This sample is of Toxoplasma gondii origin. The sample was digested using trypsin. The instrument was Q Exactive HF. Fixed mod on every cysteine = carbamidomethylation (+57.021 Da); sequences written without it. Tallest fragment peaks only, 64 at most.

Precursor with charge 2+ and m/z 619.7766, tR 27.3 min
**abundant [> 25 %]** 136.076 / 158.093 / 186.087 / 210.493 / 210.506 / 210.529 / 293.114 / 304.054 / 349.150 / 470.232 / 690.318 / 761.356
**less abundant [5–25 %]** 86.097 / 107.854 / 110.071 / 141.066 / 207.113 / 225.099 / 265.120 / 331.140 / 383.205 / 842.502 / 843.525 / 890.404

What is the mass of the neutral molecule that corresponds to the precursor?
1237.539 Da [(m/z − 1.00728) × 2].

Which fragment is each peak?
ion	m/z
y3 +HNL	383.205
y4 +S	470.232
y6 +GY	690.318
y7 +A	761.356
y8 +E	890.404
b2 +NA	186.087
b3 +Y	349.150
b3-18	331.140
a2	158.093
internal SH	225.099
internal YE-28	265.120
internal YE	293.114
imm L/I	86.097
imm H	110.071
imm Y	136.076

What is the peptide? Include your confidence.
NAYEAGYSHNL
P(correct): 99%
Also possible: n/a

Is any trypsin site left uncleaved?
Count: 0.

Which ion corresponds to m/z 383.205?
The peak at m/z 383.205 belongs to y3, i.e. the last 3 residues (HNL), charge 1+.

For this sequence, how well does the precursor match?
Referenced to the computed m/z of 619.7755, the error is +1.8 ppm.

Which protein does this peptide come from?
Nucleoside-triphosphatase 1 (NTP3, Q27893), residues 618 to 628 (not unique: other genes encoding it, 2).